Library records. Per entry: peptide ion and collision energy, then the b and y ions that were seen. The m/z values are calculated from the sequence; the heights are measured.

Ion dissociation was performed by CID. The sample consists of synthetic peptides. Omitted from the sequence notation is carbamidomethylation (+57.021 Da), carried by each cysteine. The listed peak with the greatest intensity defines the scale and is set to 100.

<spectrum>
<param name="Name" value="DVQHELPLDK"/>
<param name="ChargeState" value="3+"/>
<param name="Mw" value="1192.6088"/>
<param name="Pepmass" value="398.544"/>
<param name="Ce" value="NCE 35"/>
<masses>147.113 188.116 215.103 236.642 240.614 262.140 293.184 305.135 361.677 375.224 410.203 426.235 466.745 472.277 480.220 490.264 524.259 539.798 585.361 609.263 714.403 722.347 851.462</masses>
<heights>1.8 4.8 24.3 36.8 0.6 2.4 1.0 1.8 44.9 7.2 2.4 9.0 0.5 100.0 2.6 74.6 1.1 3.0 1.2 7.7 1.2 13.5 0.1</heights>
<label>"y1" "y3++" "b2" "y4++" "b4++" "y2" "y5++" "b5++" "b6++" "y3" "b7++" "y7++" "b8++" "y4" "b4" "y8++" "b9++" "y9++" "y5" "b5" "y6" "b6" "y7"</label>
</spectrum>

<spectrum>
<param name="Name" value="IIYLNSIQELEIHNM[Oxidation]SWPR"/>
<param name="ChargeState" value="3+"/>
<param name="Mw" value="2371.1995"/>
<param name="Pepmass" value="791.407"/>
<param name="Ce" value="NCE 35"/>
<masses>227.175 272.172 273.145 390.239 458.251 472.214 503.323 528.756 545.283 593.277 617.366 649.819 692.318 704.398 714.340 778.370 806.361 817.482 834.912 878.428 914.469 935.449 943.420 945.540 957.985 991.991 1056.504 1074.583 1099.551 1130.065 1185.547 1187.667 1298.631 1316.710 1427.674 1429.794 1555.732</masses>
<heights>2.6 1.0 0.3 12.6 1.1 1.8 4.2 1.9 1.3 7.1 4.2 5.3 1.8 4.7 4.3 20.2 2.2 1.4 17.1 35.5 1.5 100.0 2.8 1.6 1.7 51.5 3.9 92.4 1.5 7.1 0.4 1.4 0.6 0.5 0.2 0.3 0.2</heights>
<label>"b2" "y2" "y4++" "b3" "y3" "y7++" "b4" "y8++" "y4" "y9++" "b5" "y10++" "y5" "b6" "y11++" "y12++" "y6" "b7" "y13++" "y14++" "b15++" "y15++" "y7" "b8" "b16++" "y16++" "y8" "b9" "b18++" "y18++" "y9" "b10" "y10" "b11" "y11" "b12" "y12"</label>
</spectrum>

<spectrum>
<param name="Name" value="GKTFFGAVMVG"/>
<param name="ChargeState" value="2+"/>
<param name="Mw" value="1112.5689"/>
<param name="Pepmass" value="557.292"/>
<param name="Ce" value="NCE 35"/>
<masses>175.108 186.124 287.171 306.148 355.187 404.721 405.217 434.240 470.241 476.254 519.776 528.781 533.275 581.308 638.330 680.344 709.367 808.435 827.412 928.460 939.476 1038.544</masses>
<heights>10.9 11.1 0.5 16.5 0.1 1.9 16.0 12.1 18.7 5.2 100.0 27.7 16.7 23.8 3.8 12.7 29.4 42.4 2.1 6.7 72.2 0.3</heights>
<label>"y2" "b2" "b3" "y3" "b7++" "b8++" "y4" "b4" "b9++" "y5" "b10++" "y10++" "y6" "b5" "b6" "y7" "b7" "b8" "y8" "y9" "b9" "b10"</label>
</spectrum>

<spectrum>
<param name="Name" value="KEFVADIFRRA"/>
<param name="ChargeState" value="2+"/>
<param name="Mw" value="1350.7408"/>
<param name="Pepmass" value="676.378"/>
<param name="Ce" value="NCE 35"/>
<masses>246.156 258.145 288.163 331.708 389.222 402.219 402.257 405.213 424.741 474.275 504.282 547.809 549.326 553.803 575.319 612.330 631.854 662.410 690.346 777.437 803.430 848.474 947.542 950.498 1094.611 1106.599 1223.653 1262.700</masses>
<heights>3.7 5.7 3.7 9.8 1.2 1.5 1.5 3.5 1.5 2.6 5.4 94.2 5.0 2.1 10.3 22.9 100.0 72.4 43.7 7.3 2.8 12.6 2.2 1.5 4.1 7.6 5.7 9.8</heights>
<label>"y2" "b2" "b5++" "y5++" "y6++" "b7++" "y3" "b3" "y7++" "y8++" "b4" "y9++" "y4" "b9++" "b5" "y10++" "b10++" "y5" "b6" "y6" "b7" "y7" "y8" "b8" "y9" "b9" "y10" "b10"</label>
</spectrum>

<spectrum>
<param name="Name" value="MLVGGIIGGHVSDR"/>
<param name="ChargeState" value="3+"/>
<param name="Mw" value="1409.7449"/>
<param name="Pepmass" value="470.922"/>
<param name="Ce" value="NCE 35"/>
<masses>175.119 245.132 290.146 307.156 335.667 344.200 364.178 377.178 401.222 420.720 458.243 476.246 477.262 505.773 517.794 534.283 561.310 571.327 583.817 613.305 618.824 640.359 670.327 684.411 727.348 741.433 798.454 840.432</masses>
<heights>1.0 22.5 0.1 0.1 0.3 7.2 1.7 0.5 1.2 2.4 0.9 0.1 0.1 3.5 0.3 46.8 0.1 0.7 100.0 0.1 1.1 25.1 0.4 1.4 1.3 0.2 0.1 0.6</heights>
<label>"y1" "b2" "y2" "y5++" "y6++" "b3" "y7++" "y3" "b4" "y8++" "b5" "y4" "y9++" "y10++" "b11++" "y11++" "b12++" "b6" "y12++" "y5" "b13++" "y13++" "y6" "b7" "y7" "b8" "b9" "y8"</label>
</spectrum>

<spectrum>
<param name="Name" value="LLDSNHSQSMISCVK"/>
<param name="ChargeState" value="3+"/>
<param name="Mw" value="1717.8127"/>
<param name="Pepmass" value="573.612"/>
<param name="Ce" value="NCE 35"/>
<masses>203.610 227.175 246.181 247.126 303.668 340.672 342.202 369.188 384.188 406.212 412.704 429.234 448.217 476.733 491.733 493.244 520.249 543.277 557.253 588.779 606.328 613.795 645.800 657.311 680.336 689.316 737.327 737.368 767.368 786.861 803.372 824.400 895.427 952.459 982.459 1039.491 1113.499 1176.550</masses>
<heights>0.5 53.6 1.1 0.8 2.9 1.2 10.4 6.0 3.2 6.1 4.8 3.2 13.6 1.8 10.9 46.8 5.6 10.0 49.8 4.2 57.5 8.1 14.1 4.2 9.3 55.7 55.1 55.1 3.1 3.0 100.0 29.1 5.7 1.5 6.2 2.8 4.8 0.4</heights>
<label>"y3++" "b2" "y2" "y4++" "y5++" "b6++" "b3" "y6++" "b7++" "y3" "y7++" "b4" "b8++" "y8++" "b9++" "y4" "y9++" "b5" "b10++" "y10++" "y5" "b11++" "y11++" "b12++" "b6" "y12++" "b13++" "y6" "b7" "b14++" "y14++" "y7" "b8" "y8" "b9" "y9" "b10" "y10"</label>
</spectrum>

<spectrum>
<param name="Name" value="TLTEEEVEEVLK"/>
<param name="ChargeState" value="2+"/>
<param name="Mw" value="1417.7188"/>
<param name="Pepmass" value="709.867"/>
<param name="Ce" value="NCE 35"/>
<masses>215.139 260.197 316.187 359.265 423.234 445.229 488.308 552.277 574.272 602.801 617.350 659.343 703.314 716.419 802.383 845.461 931.425 974.504 1060.468 1103.547 1159.536 1204.594 1272.621 1317.678</masses>
<heights>8.3 21.9 7.3 14.7 0.9 5.8 21.7 2.8 13.6 70.4 40.6 7.6 2.3 12.3 17.2 38.3 9.9 46.5 12.0 30.9 36.5 100.0 22.1 0.4</heights>
<label>"b2" "y2" "b3" "y3" "y7++" "b4" "y4" "y9++" "b5" "y10++" "y5" "y11++" "b6" "y6" "b7" "y7" "b8" "y8" "b9" "y9" "b10" "y10" "b11" "y11"</label>
</spectrum>

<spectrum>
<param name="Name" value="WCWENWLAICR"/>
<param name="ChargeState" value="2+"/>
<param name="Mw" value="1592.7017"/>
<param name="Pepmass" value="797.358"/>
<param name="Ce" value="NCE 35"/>
<masses>335.150 347.117 409.721 448.234 519.271 531.263 533.197 624.303 632.355 662.239 704.318 818.434 932.477 962.361 1061.520 1075.445 1146.483 1247.599 1259.567 1407.630 1419.597</masses>
<heights>27.5 13.9 7.7 21.2 72.8 3.8 14.3 13.7 73.8 100.0 18.8 29.3 19.1 5.7 21.5 9.0 11.8 58.6 9.3 2.6 10.5</heights>
<label>"y2" "b2" "y6++" "y3" "y4" "y8++" "b3" "y9++" "y5" "b4" "y10++" "y6" "y7" "b6" "y8" "b7" "b8" "y9" "b9" "y10" "b10"</label>
</spectrum>

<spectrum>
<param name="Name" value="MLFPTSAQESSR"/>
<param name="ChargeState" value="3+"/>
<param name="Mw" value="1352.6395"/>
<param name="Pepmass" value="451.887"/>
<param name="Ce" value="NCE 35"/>
<masses>175.095 175.119 239.616 245.132 262.151 303.646 339.164 349.183 382.680 392.200 433.204 478.226 481.731 489.253 555.265 590.301 606.284 611.807 677.321 677.333 748.370 764.353 876.428 1092.503</masses>
<heights>19.0 19.0 11.0 25.0 8.0 40.6 21.5 72.7 25.1 36.8 31.4 100.0 37.0 14.1 41.3 61.4 45.8 7.8 28.2 28.2 18.6 6.5 2.6 0.7</heights>
<label>"y3++" "y1" "y4++" "b2" "y2" "y5++" "y6++" "y3" "y7++" "b3" "y8++" "y4" "y9++" "b4" "y10++" "b5" "y5" "y11++" "y6" "b6" "b7" "y7" "b8" "b10"</label>
</spectrum>

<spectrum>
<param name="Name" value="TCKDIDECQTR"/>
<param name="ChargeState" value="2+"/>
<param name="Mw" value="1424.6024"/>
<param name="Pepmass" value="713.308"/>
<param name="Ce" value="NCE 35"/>
<masses>262.086 276.167 390.181 404.225 461.208 505.208 518.722 564.256 575.729 582.769 618.292 626.253 662.785 693.298 733.319 808.325 862.361 921.409 1022.392 1036.436 1150.450 1164.531 1251.498 1324.562</masses>
<heights>20.3 3.2 7.6 6.6 1.0 27.3 0.8 30.0 0.1 85.7 29.4 0.5 25.7 95.0 48.1 81.7 8.5 55.9 2.7 100.0 2.8 36.8 4.5 0.3</heights>
<label>"b2" "y2" "b3" "y3" "y7++" "b4" "y8++" "y4" "b9++" "y9++" "b5" "b10++" "y10++" "y5" "b6" "y6" "b7" "y7" "b8" "y8" "b9" "y9" "b10" "y10"</label>
</spectrum>